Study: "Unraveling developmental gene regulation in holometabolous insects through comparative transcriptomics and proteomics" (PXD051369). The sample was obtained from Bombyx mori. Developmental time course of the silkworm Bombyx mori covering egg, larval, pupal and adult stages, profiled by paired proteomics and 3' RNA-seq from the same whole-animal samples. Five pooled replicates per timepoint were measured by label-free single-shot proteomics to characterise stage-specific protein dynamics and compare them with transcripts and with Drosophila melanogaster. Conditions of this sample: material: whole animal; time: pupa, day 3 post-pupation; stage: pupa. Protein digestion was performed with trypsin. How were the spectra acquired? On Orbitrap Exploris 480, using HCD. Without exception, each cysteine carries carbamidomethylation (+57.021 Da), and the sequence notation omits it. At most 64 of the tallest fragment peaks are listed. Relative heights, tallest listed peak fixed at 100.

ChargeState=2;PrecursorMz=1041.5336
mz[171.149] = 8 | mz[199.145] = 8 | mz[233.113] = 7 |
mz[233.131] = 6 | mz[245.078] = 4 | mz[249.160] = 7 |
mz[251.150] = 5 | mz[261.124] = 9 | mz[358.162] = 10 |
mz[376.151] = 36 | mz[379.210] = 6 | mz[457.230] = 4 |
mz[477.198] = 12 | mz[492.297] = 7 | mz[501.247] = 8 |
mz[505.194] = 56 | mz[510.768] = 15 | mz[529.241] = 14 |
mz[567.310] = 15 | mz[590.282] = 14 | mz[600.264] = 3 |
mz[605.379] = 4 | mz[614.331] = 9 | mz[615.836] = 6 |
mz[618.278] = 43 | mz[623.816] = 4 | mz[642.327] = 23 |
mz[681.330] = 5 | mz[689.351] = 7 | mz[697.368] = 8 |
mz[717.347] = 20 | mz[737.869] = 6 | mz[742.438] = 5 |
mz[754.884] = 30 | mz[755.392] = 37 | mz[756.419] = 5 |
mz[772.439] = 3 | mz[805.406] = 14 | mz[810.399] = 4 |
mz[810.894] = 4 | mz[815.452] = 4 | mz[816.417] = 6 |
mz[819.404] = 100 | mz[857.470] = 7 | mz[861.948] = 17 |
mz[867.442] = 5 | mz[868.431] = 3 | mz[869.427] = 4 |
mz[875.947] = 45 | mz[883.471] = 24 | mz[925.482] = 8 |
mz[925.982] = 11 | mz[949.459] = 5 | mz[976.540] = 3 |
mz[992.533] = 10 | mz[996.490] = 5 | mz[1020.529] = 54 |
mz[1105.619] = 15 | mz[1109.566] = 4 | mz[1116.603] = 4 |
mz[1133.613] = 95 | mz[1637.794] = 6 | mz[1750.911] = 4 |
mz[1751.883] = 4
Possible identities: {"YLDHILQHIPYDELVVD": "99%"}
Modified residues: none
Theoretical neutral mass: 2081.0470 Da
Mass error: +2.7 ppm
Intensity explained: 84%
From protein: Juvenile hormone binding protein (brP1649, Q402D5)
Location: 229-245
Taxon: Bombyx mori
Stretches of unproven order: Y1-H4, L6-Q7, V16-D17
Assignments:
mz[171.149] = 8 = int(VV-CO) | mz[199.145] = 8 = int(VV) | mz[233.113] = 7 = y(2) |
mz[233.131] = 6 = int(PY-CO) | mz[245.078] = 4 = int(DE) | mz[249.160] = 7 = a(2) |
mz[251.150] = 5 = int(HI) | mz[261.124] = 9 = int(PY) | mz[358.162] = 10 = int(DEL) |
mz[376.151] = 36 = int(PYD) | mz[379.210] = 6 = int(LQH) | mz[457.230] = 4 = int(DELV) |
mz[477.198] = 12 = unassigned | mz[492.297] = 7 = int(HILQ) | mz[501.247] = 8 = a(4) |
mz[505.194] = 56 = int(PYDE) | mz[510.768] = 15 = b(8) 2+ | mz[529.241] = 14 = b(4) |
mz[567.310] = 15 = b(9) 2+ | mz[590.282] = 14 = unassigned | mz[600.264] = 3 = unassigned |
mz[605.379] = 4 = unassigned | mz[614.331] = 9 = a(5) | mz[615.836] = 6 = b(10) 2+ |
mz[618.278] = 43 = int(PYDEL) | mz[623.816] = 4 = unassigned | mz[642.327] = 23 = b(5) |
mz[681.330] = 5 = unassigned | mz[689.351] = 7 = unassigned | mz[697.368] = 8 = b(11) 2+ |
mz[717.347] = 20 = int(PYDELV) | mz[737.869] = 6 = unassigned | mz[742.438] = 5 = unassigned |
mz[754.884] = 30 = b(12) 2+ | mz[755.392] = 37 = b(12) 2+ isotope | mz[756.419] = 5 = unassigned |
mz[772.439] = 3 = unassigned | mz[805.406] = 14 = unassigned | mz[810.399] = 4 = b(13)-H2O 2+ |
mz[810.894] = 4 = b(13)-NH3 2+ | mz[815.452] = 4 = unassigned | mz[816.417] = 6 = unassigned |
mz[819.404] = 100 = b(13) 2+ | mz[857.470] = 7 = unassigned | mz[861.948] = 17 = unassigned |
mz[867.442] = 5 = unassigned | mz[868.431] = 3 = unassigned | mz[869.427] = 4 = unassigned |
mz[875.947] = 45 = b(14) 2+ | mz[883.471] = 24 = b(7) | mz[925.482] = 8 = b(15) 2+ |
mz[925.982] = 11 = b(15) 2+ isotope | mz[949.459] = 5 = y(8) | mz[976.540] = 3 = unassigned |
mz[992.533] = 10 = a(8) | mz[996.490] = 5 = unassigned | mz[1020.529] = 54 = b(8) |
mz[1105.619] = 15 = a(9) | mz[1109.566] = 4 = unassigned | mz[1116.603] = 4 = unassigned |
mz[1133.613] = 95 = b(9) | mz[1637.794] = 6 = b(13) | mz[1750.911] = 4 = unassigned |
mz[1751.883] = 4 = unassigned